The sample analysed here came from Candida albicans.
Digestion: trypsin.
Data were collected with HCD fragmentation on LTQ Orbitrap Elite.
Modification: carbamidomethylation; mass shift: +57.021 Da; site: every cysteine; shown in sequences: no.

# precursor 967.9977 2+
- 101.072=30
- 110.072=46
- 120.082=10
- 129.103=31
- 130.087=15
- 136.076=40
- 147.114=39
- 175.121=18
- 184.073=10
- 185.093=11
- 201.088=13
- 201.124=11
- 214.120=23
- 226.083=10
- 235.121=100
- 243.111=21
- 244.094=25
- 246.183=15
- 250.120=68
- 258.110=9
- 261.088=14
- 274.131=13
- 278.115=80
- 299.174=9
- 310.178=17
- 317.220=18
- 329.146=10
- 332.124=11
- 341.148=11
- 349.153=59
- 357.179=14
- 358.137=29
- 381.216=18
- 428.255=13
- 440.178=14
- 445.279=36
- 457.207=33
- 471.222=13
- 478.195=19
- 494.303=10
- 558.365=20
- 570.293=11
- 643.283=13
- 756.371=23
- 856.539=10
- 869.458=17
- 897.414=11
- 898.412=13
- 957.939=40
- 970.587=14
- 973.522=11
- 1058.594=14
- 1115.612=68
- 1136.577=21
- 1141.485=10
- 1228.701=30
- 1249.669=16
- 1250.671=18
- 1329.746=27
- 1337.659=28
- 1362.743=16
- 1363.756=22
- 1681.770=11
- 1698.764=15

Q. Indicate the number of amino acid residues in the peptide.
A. Residues: 18.

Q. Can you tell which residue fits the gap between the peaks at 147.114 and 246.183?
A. The step is 99.069; valine (V) has residue mass 99.068 and matches it.

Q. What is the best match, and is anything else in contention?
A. NYAEQTLGSDNALIQAVK (prob. 99%)

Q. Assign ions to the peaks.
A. {"101.072": "imm Q", "129.103": "y1-H2O", "130.087": "y1-NH3", "136.076": "imm Y", "147.114": "y1", "201.088": "int(AE)", "246.183": "y2", "250.120": "a2", "258.110": "int(EQ)", "261.088": "b2-NH3", "278.115": "b2", "299.174": "int(NAL)", "317.220": "y3", "329.146": "int(AEQ)", "332.124": "b3-NH3", "349.153": "b3", "428.255": "y4-NH3", "445.279": "y4", "478.195": "b4", "558.365": "y5", "856.539": "y8", "1058.594": "y10", "1115.612": "y11", "1228.701": "y12", "1329.746": "y13"}
Looks chimeric with: VNQDILLYDNHLIAYK, 2+, precursor 966.52. Ions: b2 214.120, y2 310.178, y3 381.216, b4 457.207, y4 494.303, b5 570.293, y8 973.522, y9 1136.577, y10 1249.669, y11 1362.743